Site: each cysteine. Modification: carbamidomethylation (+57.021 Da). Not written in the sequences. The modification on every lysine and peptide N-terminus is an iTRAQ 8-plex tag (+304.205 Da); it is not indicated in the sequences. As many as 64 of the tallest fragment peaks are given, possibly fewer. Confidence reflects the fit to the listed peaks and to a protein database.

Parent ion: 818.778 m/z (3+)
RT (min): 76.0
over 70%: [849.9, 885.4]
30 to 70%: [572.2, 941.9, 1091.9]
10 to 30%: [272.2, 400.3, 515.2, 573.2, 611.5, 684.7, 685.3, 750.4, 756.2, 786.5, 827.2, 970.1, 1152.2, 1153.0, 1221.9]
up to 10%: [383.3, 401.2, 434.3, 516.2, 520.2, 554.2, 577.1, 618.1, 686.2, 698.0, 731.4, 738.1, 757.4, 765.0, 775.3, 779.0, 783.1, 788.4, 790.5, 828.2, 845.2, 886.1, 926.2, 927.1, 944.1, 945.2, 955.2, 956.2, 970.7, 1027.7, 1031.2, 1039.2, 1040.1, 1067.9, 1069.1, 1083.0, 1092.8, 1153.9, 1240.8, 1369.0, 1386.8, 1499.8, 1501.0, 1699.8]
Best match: ETYEVLLSFIQAALGDQPR
Reliability: high, 99%
Elemental formula: C104[13C]7H176N27[15N]O34; Calculated monoisotopic mass: 2453.3109 Da; Bonds covered: 10 of 18; Observed mass: 2453.312 Da
Peak labels: 272.2 -> y2 | 400.3 -> y3 | 401.2 -> y3 M+1 | 515.2 -> y4 | 554.2 -> y5-H2O | 572.2 -> y5 | 573.2 -> y5 M+1 | 684.7 -> b9-H2O 2+ | 685.3 -> y6 | 686.2 -> y6 M+1 | 750.4 -> b10 2+ | 756.2 -> y7 | 765.0 -> y14 2+ | 827.2 -> b4 or y8 | 849.9 -> b12 2+ | 885.4 -> b13 2+ | 926.2 -> b5 | 927.1 -> b5 M+1 | 941.9 -> b14 2+ | 955.2 -> y9 | 956.2 -> y9 M+1 | 970.7 -> b15 2+ | 1039.2 -> b6 | 1040.1 -> b6 M+1 | 1083.0 -> b17-H2O 2+ | 1091.9 -> b17 2+ | 1386.8 -> b9 | 1499.8 -> b10

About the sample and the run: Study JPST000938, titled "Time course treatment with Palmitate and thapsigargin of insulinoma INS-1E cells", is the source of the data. The specimen is from Rattus rattus. Sample conditions: material: INS-1E insulinoma cells; strain: INS-1E. Proteins were digested with trypsin. The instrument in this experiment was LTQ Orbitrap Velos; ions were fragmented by CID. Low-resolution MS/MS; allow 0.5 m/z on fragment masses.